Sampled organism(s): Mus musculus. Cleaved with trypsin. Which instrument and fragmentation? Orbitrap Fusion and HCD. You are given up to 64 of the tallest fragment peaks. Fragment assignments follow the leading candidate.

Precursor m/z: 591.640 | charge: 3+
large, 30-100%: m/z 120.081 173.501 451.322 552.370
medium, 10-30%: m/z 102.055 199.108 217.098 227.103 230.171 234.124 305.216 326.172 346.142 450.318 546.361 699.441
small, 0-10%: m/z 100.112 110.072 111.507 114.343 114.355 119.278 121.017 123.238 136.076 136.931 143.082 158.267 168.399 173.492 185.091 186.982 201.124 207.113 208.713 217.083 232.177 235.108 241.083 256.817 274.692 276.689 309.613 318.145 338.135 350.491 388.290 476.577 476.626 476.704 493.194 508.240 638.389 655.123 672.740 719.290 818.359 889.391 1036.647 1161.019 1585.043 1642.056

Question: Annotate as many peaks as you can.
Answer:
mz,ion
120.081,imm. F
451.322,y1+
552.370,y2+
227.103,int(EP)
326.172,int(PEV)
699.441,y3+
217.098,b2-H2O+
199.108,int(EP-CO)
305.216,tag ion
346.142,b3-H2O+
102.055,imm. E
235.108,b2+
207.113,a2+
493.194,b4+
818.359,b7+
719.290,b6+
889.391,b8+
217.083,int(SE)
276.689,y2++
143.082,int(AA)

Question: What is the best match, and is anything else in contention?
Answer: FSEEPEVAANFTK(tmtpro) [0.99]

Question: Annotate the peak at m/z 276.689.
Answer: m/z 276.689: y2++, the last 2 residues (TK), charge 2+.

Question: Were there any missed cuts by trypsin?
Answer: Missed sites: 0.

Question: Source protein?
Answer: Nucleolar protein 56 (Nop56, Q9D6Z1), residues 553 to 565.